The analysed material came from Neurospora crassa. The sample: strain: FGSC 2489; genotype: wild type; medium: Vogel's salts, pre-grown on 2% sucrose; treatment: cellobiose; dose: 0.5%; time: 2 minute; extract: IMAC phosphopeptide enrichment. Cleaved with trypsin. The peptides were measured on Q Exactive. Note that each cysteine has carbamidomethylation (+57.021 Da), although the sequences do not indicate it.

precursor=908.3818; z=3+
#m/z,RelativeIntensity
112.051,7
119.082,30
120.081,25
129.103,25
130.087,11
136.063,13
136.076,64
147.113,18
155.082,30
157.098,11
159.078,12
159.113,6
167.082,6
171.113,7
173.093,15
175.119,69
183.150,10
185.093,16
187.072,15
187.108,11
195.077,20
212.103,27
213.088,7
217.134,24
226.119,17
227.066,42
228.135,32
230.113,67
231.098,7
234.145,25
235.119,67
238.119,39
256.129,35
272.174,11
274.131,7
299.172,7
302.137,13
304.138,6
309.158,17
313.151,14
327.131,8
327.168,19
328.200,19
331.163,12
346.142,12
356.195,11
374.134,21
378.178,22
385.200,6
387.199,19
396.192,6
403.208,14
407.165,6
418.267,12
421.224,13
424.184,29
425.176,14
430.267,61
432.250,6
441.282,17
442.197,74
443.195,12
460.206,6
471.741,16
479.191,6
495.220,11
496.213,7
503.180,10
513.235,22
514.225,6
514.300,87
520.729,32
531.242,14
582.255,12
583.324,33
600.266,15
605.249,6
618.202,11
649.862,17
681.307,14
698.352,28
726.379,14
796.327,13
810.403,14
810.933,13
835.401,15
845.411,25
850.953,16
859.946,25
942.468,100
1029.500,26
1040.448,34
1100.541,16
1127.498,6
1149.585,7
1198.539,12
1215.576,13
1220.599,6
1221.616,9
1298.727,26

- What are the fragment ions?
  175.119,y1
514.300,y4
796.327,y6
1040.448,y8
520.729,y8^2
230.113,b2
331.163,b3
460.206,b4
531.242,b5
583.324,y5-H3PO4
698.352,y6-H3PO4
845.411,y7-H3PO4
942.468,y8-H3PO4
471.741,y8-H3PO4^2
1029.500,y9-H3PO4
1100.541,y10-H3PO4
1215.576,y11-H3PO4
1198.539,y23-H3PO4^2
212.103,b2-H2O
213.088,b2-NH3
313.151,b3-H2O
442.197,b4-H2O
513.235,b5-H2O
155.082,internal PG
157.098,internal SP-CO
159.078,internal GT
167.082,internal SP-H2O
173.093,internal AT
185.093,internal SP
187.072,internal AD
231.098,internal TE
238.119,internal PGT-H2O
256.129,internal PGT
302.137,internal TEA
327.168,internal PGTA
120.081,imm F
136.076,imm Y

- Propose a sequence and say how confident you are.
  {"TQTEATSDSYPGTADASPFDS[Phospho]PLER": "99%"}

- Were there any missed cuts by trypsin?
  No site was missed.

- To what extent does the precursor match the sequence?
  Referenced to the computed m/z of 908.3834, the error is -1.7 ppm.

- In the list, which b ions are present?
  b2, b3, b4 and b5.

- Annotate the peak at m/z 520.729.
  It is y8^2 at m/z 520.729: the last 8 residues (PFDSPLER), charge 2+.